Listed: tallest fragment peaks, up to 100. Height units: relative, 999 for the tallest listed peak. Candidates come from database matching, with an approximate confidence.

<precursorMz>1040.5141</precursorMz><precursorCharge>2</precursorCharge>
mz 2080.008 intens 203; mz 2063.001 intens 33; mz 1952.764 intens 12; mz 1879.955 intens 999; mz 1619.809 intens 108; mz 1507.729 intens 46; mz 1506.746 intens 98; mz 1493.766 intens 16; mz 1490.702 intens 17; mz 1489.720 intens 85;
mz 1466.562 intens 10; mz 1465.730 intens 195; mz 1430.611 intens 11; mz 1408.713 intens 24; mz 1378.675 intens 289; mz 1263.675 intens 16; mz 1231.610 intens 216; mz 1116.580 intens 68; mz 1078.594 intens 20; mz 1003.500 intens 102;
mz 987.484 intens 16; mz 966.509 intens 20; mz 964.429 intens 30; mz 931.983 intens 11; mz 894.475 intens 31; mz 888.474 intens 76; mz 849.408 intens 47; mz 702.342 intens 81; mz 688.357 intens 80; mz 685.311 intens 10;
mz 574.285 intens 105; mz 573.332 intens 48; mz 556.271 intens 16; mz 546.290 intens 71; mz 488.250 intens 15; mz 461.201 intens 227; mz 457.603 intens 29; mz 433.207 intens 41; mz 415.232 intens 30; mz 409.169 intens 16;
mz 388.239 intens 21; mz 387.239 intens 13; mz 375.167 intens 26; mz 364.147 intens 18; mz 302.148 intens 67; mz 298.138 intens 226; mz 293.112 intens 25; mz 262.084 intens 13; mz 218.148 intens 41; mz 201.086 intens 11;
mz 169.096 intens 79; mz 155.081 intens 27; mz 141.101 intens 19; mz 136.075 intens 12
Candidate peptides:
- PAEYLQFDLDSLDQNLAK	50%
- PAEYLQFDIDSLDQNLAK	50%
These differ only by I and L, which have the same mass.
Neutral mass: 2079.014 Da
Assignments (top candidate):
136.075: imm Y
141.101: a2
169.096: b2
201.086: int. AE
218.148: y2
293.112: int. EY
298.138: b3
364.147: int. AEY
433.207: a4
461.201: b4
546.290: a5
556.271: b5-H2O
573.332: y5
574.285: b5
685.311: b6-NH3
688.357: y6
702.342: b6
849.408: b7
888.474: y8
964.429: b8
1003.500: y9
1116.580: y10
1231.610: y11
1378.675: y12
1489.720: y13-NH3
1506.746: y13
1619.809: y14
2080.008: prec

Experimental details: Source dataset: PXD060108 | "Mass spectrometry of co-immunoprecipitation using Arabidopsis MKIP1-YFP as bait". Sample from Arabidopsis thaliana. Experimental condition: strain: Col-0; extract: anti-YFP co-immunoprecipitate. Enzyme: trypsin. MS used: Q Exactive. The peak lists were processed by MaxQuant, which moves fragments of known charge to their 1+ m/z.